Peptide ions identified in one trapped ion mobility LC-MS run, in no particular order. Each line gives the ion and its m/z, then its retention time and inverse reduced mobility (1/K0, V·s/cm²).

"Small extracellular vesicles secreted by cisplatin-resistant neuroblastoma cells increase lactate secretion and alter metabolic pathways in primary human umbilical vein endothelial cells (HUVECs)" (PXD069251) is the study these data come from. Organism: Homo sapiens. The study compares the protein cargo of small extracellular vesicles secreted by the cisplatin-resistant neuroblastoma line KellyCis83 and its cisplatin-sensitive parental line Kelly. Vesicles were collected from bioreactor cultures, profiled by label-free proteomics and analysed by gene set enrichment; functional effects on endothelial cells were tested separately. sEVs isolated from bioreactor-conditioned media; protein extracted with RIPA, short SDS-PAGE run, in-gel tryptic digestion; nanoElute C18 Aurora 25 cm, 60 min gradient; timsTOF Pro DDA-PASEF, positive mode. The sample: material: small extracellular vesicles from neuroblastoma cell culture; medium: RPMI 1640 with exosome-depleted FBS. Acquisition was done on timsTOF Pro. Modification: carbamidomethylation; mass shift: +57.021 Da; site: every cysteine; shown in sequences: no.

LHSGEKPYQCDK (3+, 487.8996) RT 8.8 min; 1/K0 = 0.781
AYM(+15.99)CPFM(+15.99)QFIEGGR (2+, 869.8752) RT 40.1 min; 1/K0 = 1.059
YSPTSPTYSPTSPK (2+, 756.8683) RT 18.0 min; 1/K0 = 1.003
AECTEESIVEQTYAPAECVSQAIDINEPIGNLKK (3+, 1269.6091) RT 46.3 min; 1/K0 = 1.139
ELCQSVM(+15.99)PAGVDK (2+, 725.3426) RT 18.0 min; 1/K0 = 0.988
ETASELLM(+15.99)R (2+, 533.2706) RT 21.4 min; 1/K0 = 0.852
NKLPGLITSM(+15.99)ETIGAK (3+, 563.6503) RT 27.3 min; 1/K0 = 0.870
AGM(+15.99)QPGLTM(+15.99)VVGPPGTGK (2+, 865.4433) RT 25.6 min; 1/K0 = 1.072
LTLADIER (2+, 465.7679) RT 30.1 min; 1/K0 = 0.821
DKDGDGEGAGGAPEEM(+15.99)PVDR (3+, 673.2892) RT 12.1 min; 1/K0 = 0.824
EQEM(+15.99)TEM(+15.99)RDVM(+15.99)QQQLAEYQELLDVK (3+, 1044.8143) RT 39.5 min; 1/K0 = 1.057
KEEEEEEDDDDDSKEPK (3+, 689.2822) RT 7.8 min; 1/K0 = 0.890
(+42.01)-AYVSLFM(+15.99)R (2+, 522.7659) RT 38.0 min; 1/K0 = 0.842
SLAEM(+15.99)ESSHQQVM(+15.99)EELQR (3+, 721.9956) RT 17.9 min; 1/K0 = 0.860
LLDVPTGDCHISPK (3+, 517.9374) RT 25.0 min; 1/K0 = 0.840
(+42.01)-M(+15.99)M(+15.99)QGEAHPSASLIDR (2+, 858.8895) RT 21.0 min; 1/K0 = 1.080
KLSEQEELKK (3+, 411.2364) RT 9.1 min; 1/K0 = 0.713
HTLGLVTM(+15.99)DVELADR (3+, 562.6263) RT 31.1 min; 1/K0 = 0.796
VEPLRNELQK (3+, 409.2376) RT 14.5 min; 1/K0 = 0.728
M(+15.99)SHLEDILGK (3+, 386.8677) RT 22.6 min; 1/K0 = 0.741
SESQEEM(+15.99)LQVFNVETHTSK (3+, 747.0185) RT 28.2 min; 1/K0 = 0.978
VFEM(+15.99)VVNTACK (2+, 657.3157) RT 22.0 min; 1/K0 = 0.934
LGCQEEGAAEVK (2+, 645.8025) RT 12.7 min; 1/K0 = 0.912
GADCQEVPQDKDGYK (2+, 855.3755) RT 11.0 min; 1/K0 = 1.055
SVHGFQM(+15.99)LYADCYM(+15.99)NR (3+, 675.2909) RT 26.0 min; 1/K0 = 0.868
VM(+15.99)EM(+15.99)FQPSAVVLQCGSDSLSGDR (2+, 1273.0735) RT 37.3 min; 1/K0 = 1.296
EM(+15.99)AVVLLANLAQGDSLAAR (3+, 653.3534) RT 47.6 min; 1/K0 = 0.925
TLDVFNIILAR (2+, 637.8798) RT 54.7 min; 1/K0 = 0.925
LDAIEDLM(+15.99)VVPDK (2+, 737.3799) RT 38.3 min; 1/K0 = 0.993
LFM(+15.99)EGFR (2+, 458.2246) RT 24.2 min; 1/K0 = 0.769